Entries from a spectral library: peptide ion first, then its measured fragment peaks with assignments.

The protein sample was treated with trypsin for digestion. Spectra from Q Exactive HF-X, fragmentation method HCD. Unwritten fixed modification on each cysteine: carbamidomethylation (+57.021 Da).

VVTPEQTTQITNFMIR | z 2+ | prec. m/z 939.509
133.088	85	?
171.151	83	a2+
175.121	80	y1+
199.147	157	b2+
201.108	80	?
201.126	97	?
227.106	72	?
229.103	100	?
229.122	536	?
232.144	100	?
300.199	67	b3+
328.174	135	?
345.229	77	?
355.166	104	int PEQ
443.202	233	?
444.299	75	?
456.215	57	int TPEQ
556.287	104	?
613.272	90	?
661.864	63	?
726.359	105	?
744.371	59	?
775.914	901	?
781.409	222	y6+
789.911	263	y13++
807.457	999	?
825.448	170	?
840.438	157	y14++
894.499	100	y7+
920.544	122	?
1021.592	85	?
1022.564	114	y8+
1108.625	190	?
1123.607	111	y9+
1223.654	308	?
1322.723	140	?
1352.719	60	y11+
1453.770	58	?
1550.822	270	?
1578.813	111	y13+
How sure: secure